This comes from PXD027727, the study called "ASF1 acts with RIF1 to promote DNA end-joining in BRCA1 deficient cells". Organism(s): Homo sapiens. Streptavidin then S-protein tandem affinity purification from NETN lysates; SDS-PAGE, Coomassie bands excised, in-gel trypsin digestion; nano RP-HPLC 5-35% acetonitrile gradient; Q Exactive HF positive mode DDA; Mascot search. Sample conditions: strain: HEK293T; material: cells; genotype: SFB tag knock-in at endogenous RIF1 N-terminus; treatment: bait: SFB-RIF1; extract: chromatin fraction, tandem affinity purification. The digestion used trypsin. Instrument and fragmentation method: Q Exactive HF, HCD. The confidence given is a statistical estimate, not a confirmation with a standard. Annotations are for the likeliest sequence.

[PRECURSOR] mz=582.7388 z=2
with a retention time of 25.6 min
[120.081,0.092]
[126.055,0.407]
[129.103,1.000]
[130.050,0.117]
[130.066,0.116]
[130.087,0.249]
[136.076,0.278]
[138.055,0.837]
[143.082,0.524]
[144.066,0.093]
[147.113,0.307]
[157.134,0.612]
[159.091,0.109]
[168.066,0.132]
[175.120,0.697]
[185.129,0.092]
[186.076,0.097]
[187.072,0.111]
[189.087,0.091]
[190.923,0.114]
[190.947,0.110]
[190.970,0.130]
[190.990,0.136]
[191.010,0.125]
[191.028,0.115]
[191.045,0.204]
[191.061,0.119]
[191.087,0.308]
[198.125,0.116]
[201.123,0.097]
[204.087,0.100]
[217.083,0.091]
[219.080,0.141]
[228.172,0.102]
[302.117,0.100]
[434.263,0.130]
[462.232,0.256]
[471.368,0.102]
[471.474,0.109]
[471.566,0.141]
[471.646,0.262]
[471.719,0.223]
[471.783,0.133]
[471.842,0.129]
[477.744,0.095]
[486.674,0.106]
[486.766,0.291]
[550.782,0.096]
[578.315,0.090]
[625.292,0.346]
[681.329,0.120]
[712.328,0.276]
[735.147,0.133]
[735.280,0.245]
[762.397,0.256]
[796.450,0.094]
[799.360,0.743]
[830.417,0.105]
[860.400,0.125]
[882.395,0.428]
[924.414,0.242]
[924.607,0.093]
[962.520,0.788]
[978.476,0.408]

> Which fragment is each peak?
y1+ (175.120), y4+ (462.232), y5+ (625.292), y6+ (712.328), y7+ (799.360), b2+ (219.080), y8-CH4SO+ (882.395), b3-CH4SO+ (302.117), a2+ (191.087), imm Y (136.076)

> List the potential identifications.
- SMM[+15.9949]SSYTADR | 0.99

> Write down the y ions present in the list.
y1, y4, y5, y6 and y7.